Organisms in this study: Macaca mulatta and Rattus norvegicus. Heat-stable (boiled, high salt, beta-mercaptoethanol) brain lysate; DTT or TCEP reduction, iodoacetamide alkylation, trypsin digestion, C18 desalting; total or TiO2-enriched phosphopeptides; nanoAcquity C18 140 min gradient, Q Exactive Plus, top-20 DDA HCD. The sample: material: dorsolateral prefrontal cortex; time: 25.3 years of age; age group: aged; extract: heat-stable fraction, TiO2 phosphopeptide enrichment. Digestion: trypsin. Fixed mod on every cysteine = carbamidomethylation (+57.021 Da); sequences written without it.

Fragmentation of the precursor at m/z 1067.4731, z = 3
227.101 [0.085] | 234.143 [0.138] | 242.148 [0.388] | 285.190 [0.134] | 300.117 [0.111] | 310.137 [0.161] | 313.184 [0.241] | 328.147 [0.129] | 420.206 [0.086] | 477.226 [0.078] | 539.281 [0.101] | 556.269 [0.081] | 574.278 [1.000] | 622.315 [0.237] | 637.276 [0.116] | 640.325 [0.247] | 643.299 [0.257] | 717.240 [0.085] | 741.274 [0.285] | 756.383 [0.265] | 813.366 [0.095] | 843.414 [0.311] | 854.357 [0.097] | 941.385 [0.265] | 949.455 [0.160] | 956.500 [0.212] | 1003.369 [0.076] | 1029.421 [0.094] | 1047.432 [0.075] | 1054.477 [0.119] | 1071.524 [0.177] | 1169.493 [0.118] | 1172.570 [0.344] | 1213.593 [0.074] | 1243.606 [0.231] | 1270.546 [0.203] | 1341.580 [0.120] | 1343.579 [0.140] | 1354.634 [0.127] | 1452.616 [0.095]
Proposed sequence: AGLAPET[Phospho]PETPAGASETAQATDLSLS[Phospho]PGGESK
Reliability: moderate, 75%
Alternative assignments: AGLAPETPET[Phospho]PAGASETAQATDLSLS[Phospho]PGGESK (very weak, 25%)
Localization is not certain.
Measured neutral mass: 3199.397 Da
Fragment annotation, taking the likeliest candidate: y2 +SK (234.143), y4 +GE (420.206), y5 +G (477.226), y6 +P (574.278), y7 +S[Phospho] (741.274), y8 +L (854.357), y9 +S (941.385), y10 +L (1054.477), y11 +D (1169.493), y12 +T (1270.546), y13 +A (1341.580), b3 +AGL (242.148), b4 +A (313.184), b6 +PE (539.281), b10 (1047.432), b14 (1343.579), y6-H2O (556.269), y7-H3PO4 (643.299), y8-H3PO4 (756.383), y9-H3PO4 (843.414), y10-H3PO4 (956.500), y11-H3PO4 (1071.524), y12-H3PO4 (1172.570), y13-H3PO4 (1243.606), y14-NH3 (1452.616), b7-H3PO4 (622.315), b10-H3PO4 (949.455), b10-H2O (1029.421), a4 (285.190), int PE (227.101), int PET-H2O (310.137), int PET (328.147)